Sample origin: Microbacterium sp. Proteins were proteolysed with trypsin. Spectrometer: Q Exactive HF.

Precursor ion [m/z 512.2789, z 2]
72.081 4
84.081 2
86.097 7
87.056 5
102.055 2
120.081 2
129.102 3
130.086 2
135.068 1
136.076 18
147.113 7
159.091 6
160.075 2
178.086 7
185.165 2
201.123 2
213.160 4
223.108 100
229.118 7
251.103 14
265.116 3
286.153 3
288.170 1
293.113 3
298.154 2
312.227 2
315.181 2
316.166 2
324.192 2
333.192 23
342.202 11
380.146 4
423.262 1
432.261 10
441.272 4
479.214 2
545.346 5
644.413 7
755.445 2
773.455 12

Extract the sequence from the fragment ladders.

The precursor m/z of 512.2789 at charge 2+ translates to a neutral mass of 1022.543 Da.

The y series goes from the C-terminus, and its starting value is water plus a proton (19.018):
y1 147.113: +128.095 = K
y2 333.192: +186.079 = W
y3 432.261: +99.069 = V
y4 545.346: +113.085 = L/I
y5 644.413: +99.067 = V
y6 773.455: +129.042 = E
MH+ minus the last y ion: 250.10 = a gap consistent with S + Y

We read the b series from the N-terminus, starting from a proton (1.007):
b2 251.103: +250.096 = a gap consistent with S + Y
b3 380.146: +129.043 = E
b4 479.214: +99.068 = V

Together the steps give [gap 250.096]EVLVWK, with each open stretch written as its mass. Leu and Ile weigh the same, so both are written L.

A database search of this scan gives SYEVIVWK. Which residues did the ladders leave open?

SY weighs 250.095, for the gap of 250.096.
The peptide's calculated mass is 1022.544 Da.

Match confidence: 99%
Fragment annotation:
mz,ion
147.113,y(1)
333.192,y(2)
432.261,y(3)
545.346,y(4)
644.413,y(5)
773.455,y(6)
251.103,b(2)
380.146,b(3)
479.214,b(4)
129.102,y(1)-H2O
130.086,y(1)-NH3
315.181,y(2)-H2O
316.166,y(2)-NH3
755.445,y(6)-H2O
223.108,a(2)
185.165,internal VI-CO
201.123,internal EV-CO
213.160,internal VI
229.118,internal EV
265.116,internal YE-CO
286.153,internal VW
293.113,internal YE
312.227,internal VIV
324.192,internal EVI-H2O
342.202,internal EVI
441.272,internal EVIV
72.081,V immonium
84.081,K-NH3 immonium
86.097,L/I immonium
102.055,E immonium
136.076,Y immonium
159.091,W immonium